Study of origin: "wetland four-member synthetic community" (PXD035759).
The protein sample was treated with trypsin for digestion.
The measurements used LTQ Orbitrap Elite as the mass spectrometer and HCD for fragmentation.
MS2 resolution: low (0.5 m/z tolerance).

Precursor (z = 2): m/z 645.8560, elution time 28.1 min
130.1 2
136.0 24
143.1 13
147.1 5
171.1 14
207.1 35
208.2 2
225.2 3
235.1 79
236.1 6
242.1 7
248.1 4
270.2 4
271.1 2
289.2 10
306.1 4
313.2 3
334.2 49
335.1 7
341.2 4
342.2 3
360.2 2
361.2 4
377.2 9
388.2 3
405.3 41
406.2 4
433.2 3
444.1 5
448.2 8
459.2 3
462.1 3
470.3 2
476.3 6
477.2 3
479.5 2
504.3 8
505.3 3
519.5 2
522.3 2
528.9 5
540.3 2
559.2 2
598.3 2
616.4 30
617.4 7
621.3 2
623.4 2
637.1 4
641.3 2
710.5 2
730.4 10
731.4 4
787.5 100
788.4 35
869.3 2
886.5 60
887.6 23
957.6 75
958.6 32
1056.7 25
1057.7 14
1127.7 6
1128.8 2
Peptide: YAVAVGNPASLTK
Confidence: 0.99
Competing matches: none
PTMs: none
Molecular formula: C58H95N15O18
Precursor mass error: -0.4 ppm
Share of listed intensity explained: 81%
Bonds covered: 10 of 12
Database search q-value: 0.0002
Protein's organism: Ruminiclostridium cellulolyticum
Neutral mass: 1289.697 Da
Order not shown by the fragments: Y1-A2, P8-A9
Peak assignments: y_1 147.1, y_2 248.1, y_3 361.2, y_4 448.2, y_6 616.4, y_7 730.4, y_8 787.5, y_9 886.5, y_10 957.6, y_10(2+) 479.5, y_11 1056.7, y_11(2+) 528.9, b_2 235.1, b_3 334.2, b_4 405.3, b_5 504.3, y_1-NH3 130.1, y_6-H2O 598.3, a_2 207.1, a_3 306.1, a_4 377.2, a_5 476.3, b_4 iso1 406.2, b_5 iso1 505.3, y_6 iso1 617.4, y_7 iso1 731.4, y_8 iso1 788.4, y_9 iso1 887.6, y_10 iso1 958.6, y_11 iso1 1057.7